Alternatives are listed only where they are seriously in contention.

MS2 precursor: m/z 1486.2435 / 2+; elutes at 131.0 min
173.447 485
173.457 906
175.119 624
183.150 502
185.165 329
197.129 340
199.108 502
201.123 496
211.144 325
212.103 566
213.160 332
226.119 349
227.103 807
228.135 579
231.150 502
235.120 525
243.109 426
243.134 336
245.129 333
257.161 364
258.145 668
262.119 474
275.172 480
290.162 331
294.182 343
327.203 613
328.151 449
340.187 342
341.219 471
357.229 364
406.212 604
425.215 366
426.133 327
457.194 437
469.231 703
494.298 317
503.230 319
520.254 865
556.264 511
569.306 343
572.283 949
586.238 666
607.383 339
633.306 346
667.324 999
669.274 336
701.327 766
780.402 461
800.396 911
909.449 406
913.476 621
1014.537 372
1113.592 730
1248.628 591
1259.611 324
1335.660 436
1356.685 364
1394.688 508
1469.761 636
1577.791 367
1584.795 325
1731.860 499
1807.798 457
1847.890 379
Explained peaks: 211.144 -> b2-NH3+, 257.161 -> y2-H2O+, 258.145 -> y2-NH3+, 275.172 -> y2+, 328.151 -> int PET, 340.187 -> int PLE, 357.229 -> b3-H2O+, 406.212 -> y3+, 457.194 -> int PETE, 469.231 -> int PLEE, 503.230 -> y4-NH3+, 520.254 -> y4+, 586.238 -> int PETEE, 667.324 -> y5+, 780.402 -> y6+, 909.449 -> y7+, 1248.628 -> y10+, 1335.660 -> y11+, 1394.688 -> b12+, 1577.791 -> y13+
Candidates, best first:
  KVFPETEETYGIIESPLEEIFNMQK: fairly high, 90%
Modifications: none
Molecular formula: C135H207N29O44S
Theoretical neutral mass: 2970.4572 Da
Error: +5.1 ppm
Explained intensity: 33%
Bonds covered: 9 of 24
Protein's organism: Fusobacterium nucleatum
Order taken from the database: K1-I12, I13-E14, P16-E18, Q24-K25
Likely also present: VLQNPTKDDLDFDLNESLIVEFYSR, 2+, precursor 1485.74. Ions: 175.119 -> y1+, 213.160 -> b2+, 341.219 -> b3+, 425.215 -> y3+, 572.283 -> y4+, 701.327 -> y5+, 800.396 -> y6+, 913.476 -> y7+, 1113.592 -> y9+, 1356.685 -> y11+, 1469.761 -> y12+, 1584.795 -> y13+, 1731.860 -> y14+

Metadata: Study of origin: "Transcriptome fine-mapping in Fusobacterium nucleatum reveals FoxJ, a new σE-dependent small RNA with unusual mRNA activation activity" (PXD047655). Sample organism: Fusobacterium nucleatum subsp. nucleatum ATCC 23726. Sample details: strain: ATCC 23726; material: cells; genome: NZ_CP028109.1. Enzyme used for proteolysis: trypsin. Measured on Orbitrap Fusion (HCD).